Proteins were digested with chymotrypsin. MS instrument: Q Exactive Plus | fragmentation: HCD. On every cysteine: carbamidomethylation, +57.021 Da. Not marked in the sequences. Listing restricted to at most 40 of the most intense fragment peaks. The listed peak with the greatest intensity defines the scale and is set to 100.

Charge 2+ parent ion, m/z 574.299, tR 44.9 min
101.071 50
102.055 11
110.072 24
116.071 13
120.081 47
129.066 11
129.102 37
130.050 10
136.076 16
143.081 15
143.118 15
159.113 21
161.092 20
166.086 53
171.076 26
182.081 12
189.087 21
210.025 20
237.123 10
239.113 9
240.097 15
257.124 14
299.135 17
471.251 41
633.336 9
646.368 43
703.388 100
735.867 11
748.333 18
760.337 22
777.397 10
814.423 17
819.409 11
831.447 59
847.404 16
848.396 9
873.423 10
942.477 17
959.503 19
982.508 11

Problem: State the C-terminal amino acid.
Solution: F, phenylalanine.

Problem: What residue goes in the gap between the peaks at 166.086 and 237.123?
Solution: The difference is 71.037, which corresponds to alanine (A), residue mass 71.037.

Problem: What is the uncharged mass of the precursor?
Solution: That works out to 1146.583 Da: (m/z − 1.00728) × 2.

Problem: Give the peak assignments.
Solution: {"y1": 166.086, "y2": 237.123, "y6": 646.368, "y7": 703.388, "y8": 831.447, "y9": 959.503, "b2": 189.087, "b10": 982.508, "y8-NH3": 814.423, "y9-NH3": 942.477, "b2-H2O": 171.076, "b3-H2O": 299.135, "a2": 161.092, "int GA": 129.066, "int QQ": 257.124, "immonium Q": 101.071, "immonium F": 120.081}

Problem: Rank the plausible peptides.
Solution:
  STQQGPRVGAF (90%)